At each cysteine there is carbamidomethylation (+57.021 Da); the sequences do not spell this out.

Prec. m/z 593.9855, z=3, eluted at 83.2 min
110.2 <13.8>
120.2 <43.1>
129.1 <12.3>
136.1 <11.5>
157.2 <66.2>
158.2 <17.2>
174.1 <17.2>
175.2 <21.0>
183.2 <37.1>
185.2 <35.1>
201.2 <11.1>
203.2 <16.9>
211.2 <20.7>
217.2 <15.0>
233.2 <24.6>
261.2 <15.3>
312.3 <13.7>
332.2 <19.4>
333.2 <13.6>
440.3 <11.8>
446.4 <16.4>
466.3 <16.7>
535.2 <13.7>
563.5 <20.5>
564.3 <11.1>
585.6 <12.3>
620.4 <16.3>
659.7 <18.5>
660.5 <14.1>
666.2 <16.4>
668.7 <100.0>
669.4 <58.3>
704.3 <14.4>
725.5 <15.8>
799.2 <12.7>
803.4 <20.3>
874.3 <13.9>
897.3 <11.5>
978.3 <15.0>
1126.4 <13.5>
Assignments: 175.2 is y1 +R, 466.3 is y3 +KY, 563.5 is y8^2+, 668.7 is y10^2+ +PL, 185.2 is b2 +AI, 332.2 is b3 +F, 803.4 is b13^2+, 157.2 is a2, 120.2 is immonium F, 136.1 is immonium Y
Hits:
  AIFLPLTQWEDKYR: 90%
Modified residues: none | Share of listed intensity explained: 41% | Bonds covered: 6 of 13 | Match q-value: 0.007 | Measured neutral mass: 1778.935 Da | Stretches of unproven order: A1-I2, P5-L6, T7-D11, K12-Y13

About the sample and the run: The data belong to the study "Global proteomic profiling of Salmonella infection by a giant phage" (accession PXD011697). Species of origin: Salmonella phage SPN3US. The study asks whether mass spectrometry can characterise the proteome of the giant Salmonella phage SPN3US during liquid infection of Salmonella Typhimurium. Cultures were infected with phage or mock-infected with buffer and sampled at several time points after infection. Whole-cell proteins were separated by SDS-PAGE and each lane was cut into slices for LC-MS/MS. Recorded for this sample: material: cells; medium: M9CA medium with glucose. For digestion, trypsin was used. Source instrument: Orbitrap Fusion Lumos. Fragments were measured at unit resolution, so match them within 0.5 m/z.